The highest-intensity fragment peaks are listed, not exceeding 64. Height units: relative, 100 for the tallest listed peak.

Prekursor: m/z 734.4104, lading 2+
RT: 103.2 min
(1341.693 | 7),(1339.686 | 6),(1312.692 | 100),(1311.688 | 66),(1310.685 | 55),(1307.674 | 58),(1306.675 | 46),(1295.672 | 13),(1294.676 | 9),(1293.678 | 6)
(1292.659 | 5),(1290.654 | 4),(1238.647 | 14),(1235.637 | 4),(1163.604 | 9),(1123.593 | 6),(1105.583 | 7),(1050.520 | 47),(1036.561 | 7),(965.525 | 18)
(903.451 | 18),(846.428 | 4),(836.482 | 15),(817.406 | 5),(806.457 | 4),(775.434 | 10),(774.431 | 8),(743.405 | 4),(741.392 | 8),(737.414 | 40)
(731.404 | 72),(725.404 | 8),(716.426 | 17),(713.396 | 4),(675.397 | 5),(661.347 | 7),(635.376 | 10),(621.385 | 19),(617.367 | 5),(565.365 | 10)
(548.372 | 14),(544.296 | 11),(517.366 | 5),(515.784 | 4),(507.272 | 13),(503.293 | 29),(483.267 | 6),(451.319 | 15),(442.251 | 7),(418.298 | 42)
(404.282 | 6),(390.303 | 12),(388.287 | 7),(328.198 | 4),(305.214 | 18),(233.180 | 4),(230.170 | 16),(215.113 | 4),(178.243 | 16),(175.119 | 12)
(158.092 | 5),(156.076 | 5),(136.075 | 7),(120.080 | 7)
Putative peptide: (+304.21)-LFGDVEASLGR, 99%
Modifications: a TMTpro tag on the N-terminus | Molecular formula: C59[13C]7H107N15[15N]2O20 | Calculated mass: 1466.8054 Da | Precursor mass error: +0.6 ppm | Explained intensity: 38% | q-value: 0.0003 | Protein: Conserved oligomeric Golgi complex subunit 8 (COG8, Q96MW5) | Protein positions: 103-113
Peaks accounted for:
y1 +R	175.12
y5	503.29
y7 +VE	731.40
y8 +D	846.43
y9 +G	903.45
y10 +F	1050.52
b1 +(+304.21)-L	418.30
b2 +F	565.37
b4 +GD	737.41
b5 +V	836.48
b6 +E	965.53
b7 +A	1036.56
b8 +S	1123.59
y1-NH3	158.09
y2-NH3	215.11
y3-NH3	328.20
y7-H2O	713.40
b8-H2O	1105.58
a1	390.30
p-H2O++	725.40
imm(F)	120.08
cleaved tag	305.21

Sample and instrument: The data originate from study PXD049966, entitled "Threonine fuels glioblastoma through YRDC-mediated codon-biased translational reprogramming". Sampled organism(s): Homo sapiens. Cell pellets lysed in NP-40 buffer with protease and phosphatase inhibitors; 50 µg protein trypsin-digested, TMTpro labelled, fractionated, and analysed on an Orbitrap Fusion Lumos with MS2 acquisition. Sample conditions: strain: GSC456; material: glioblastoma stem cells; health: glioblastoma; fraction: 04. Digestion was done with trypsin. The spectra come from Orbitrap Fusion Lumos, and fragmentation was by HCD.